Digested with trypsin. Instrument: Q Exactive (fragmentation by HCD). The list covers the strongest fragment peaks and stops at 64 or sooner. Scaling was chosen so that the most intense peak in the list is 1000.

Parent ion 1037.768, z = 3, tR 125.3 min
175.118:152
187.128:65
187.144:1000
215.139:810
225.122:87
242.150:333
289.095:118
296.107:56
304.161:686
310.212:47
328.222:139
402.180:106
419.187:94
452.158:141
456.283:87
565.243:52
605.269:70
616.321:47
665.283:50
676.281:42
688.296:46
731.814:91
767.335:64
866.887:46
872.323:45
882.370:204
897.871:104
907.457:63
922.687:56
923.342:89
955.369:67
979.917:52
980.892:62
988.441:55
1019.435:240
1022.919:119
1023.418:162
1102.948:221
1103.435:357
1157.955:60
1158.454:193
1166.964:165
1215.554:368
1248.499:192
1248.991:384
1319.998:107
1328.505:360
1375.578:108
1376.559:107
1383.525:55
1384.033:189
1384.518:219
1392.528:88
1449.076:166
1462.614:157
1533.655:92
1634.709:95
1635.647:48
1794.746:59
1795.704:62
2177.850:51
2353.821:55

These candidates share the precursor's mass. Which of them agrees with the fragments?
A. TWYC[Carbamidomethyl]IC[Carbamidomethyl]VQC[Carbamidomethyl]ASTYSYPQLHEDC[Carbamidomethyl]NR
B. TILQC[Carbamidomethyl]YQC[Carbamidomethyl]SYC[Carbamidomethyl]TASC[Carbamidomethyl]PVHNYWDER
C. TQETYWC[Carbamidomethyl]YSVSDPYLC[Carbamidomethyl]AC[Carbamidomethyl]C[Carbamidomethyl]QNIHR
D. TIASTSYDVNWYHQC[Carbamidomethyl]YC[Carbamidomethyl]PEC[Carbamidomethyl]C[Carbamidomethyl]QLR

B fits best. Looking at matched b and y ions, we get 1 for A, 27 for B, 1 for C and 3 for D.

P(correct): 0.99
Interpreted peaks:
175.12	y1
187.14	a2
215.14	b2
242.15	internal LQ
289.10	internal QC[Carbamidomethyl]
304.16	y2
310.21	b3-H2O
328.22	b3
402.18	internal LQC[Carbamidomethyl]
419.19	y3
452.16	internal QC[Carbamidomethyl]Y
456.28	b4
565.24	internal LQC[Carbamidomethyl]Y
605.27	y4
616.32	b5
688.30	y10^2+
731.81	y11^2+
767.34	y12^2+
882.37	y6
897.87	y14^2+
1019.44	y7
1022.92	y16^2+
1023.42	y16^2+ isotope
1102.95	y17^2+
1157.96	y18-H2O^2+
1158.45	y18-NH3^2+
1166.96	y18^2+
1215.55	y9
1248.50	y19^2+
1248.99	y19^2+ isotope
1320.00	y20-NH3^2+
1328.51	y20^2+
1375.58	y10
1383.53	y21-H2O^2+
1384.03	y21-NH3^2+
1392.53	y21^2+
1449.08	y22^2+
1462.61	y11
1533.66	y12
1634.71	y13
1794.75	y14